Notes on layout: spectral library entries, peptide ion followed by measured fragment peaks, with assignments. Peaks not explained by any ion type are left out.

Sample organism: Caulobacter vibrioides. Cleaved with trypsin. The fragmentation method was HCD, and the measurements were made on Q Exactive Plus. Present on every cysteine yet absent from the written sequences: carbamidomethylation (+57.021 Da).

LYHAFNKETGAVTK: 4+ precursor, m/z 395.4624
110.072 | 81% <immonium H>
120.081 | 36% <immonium F>
129.102 | 100% <y1-H2O>
130.086 | 36% <y1-NH3>
136.076 | 62% <immonium Y>
147.113 | 46% <y1>
201.123 | 13% <y4-NH3^2>
230.149 | 10% <y2-H2O>
248.160 | 64% <y2>
273.135 | 17% <YH-CO internal>
301.128 | 62% <YH internal>
347.231 | 12% <y3>
372.167 | 17% <YHA internal>
414.212 | 13% <b3>
434.902 | 9% <y12^3>
475.285 | 17% <y5>
576.336 | 28% <y6>
705.377 | 17% <y7>
Assignment confidence: high

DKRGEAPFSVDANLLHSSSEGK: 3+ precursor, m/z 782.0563
186.124 | 16% <y2-H2O>
204.134 | 62% <y2>
366.168 | 21% <y7^2>
451.228 | 14% <b8^2>
494.744 | 35% <b9^2>
507.239 | 14% <y5>
535.272 | 12% <b10-H2O^2>
594.276 | 53% <y6>
601.791 | 41% <b11^2>
602.297 | 48% <b11^2 13C>
657.333 | 16% <b6>
694.331 | 52% <b13^2>
731.331 | 100% <y7>
750.873 | 20% <b14^2>
844.426 | 71% <y8>
901.462 | 15% <b8>
957.508 | 20% <y9>
1062.505 | 18% <b20-NH3^2>
1071.020 | 13% <b20^2>
1071.545 | 18% <y10>
1142.594 | 18% <y11>
1257.610 | 22% <y12>
Assignment confidence: high

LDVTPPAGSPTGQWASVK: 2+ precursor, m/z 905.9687
129.102 | 3% <y1-H2O>
130.086 | 3% <y1-NH3>
147.113 | 9% <y1>
201.124 | 11% <a2>
229.118 | 8% <b2>
316.150 | 5% <DVT internal>
328.187 | 8% <b3>
333.213 | 5% <y3>
410.202 | 4% <PPAGS internal>
411.220 | 4% <b4-H2O>
429.235 | 7% <b4>
643.329 | 12% <y13^2>
682.850 | 5% <y14-H2O^2>
691.856 | 100% <y14^2>
742.381 | 4% <y15^2>
973.508 | 12% <y9>
1060.545 | 4% <y10>
1117.565 | 5% <y11>
1188.607 | 6% <y12>
1285.652 | 17% <y13>
1382.707 | 27% <y14>
Assignment confidence: high

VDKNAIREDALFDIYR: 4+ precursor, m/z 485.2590
136.075 | 22% <immonium Y>
157.134 | 5% <AI-CO internal>
158.092 | 10% <y1-NH3>
175.119 | 54% <y1>
185.129 | 4% <AI internal>
187.108 | 4% <a2>
201.123 | 30% <DI-CO internal>
215.103 | 6% <b2>
229.118 | 6% <DI internal>
235.107 | 5% <FD-CO internal>
263.103 | 13% <FD internal>
321.154 | 21% <y2-NH3>
338.182 | 58% <y2>
451.266 | 74% <y3>
521.268 | 28% <b9^2>
548.279 | 10% <y4-H2O>
556.788 | 26% <b10^2>
566.293 | 100% <y4>
695.354 | 4% <y5-H2O>
713.361 | 34% <y5>
1112.574 | 15% <b10>
Assignment confidence: high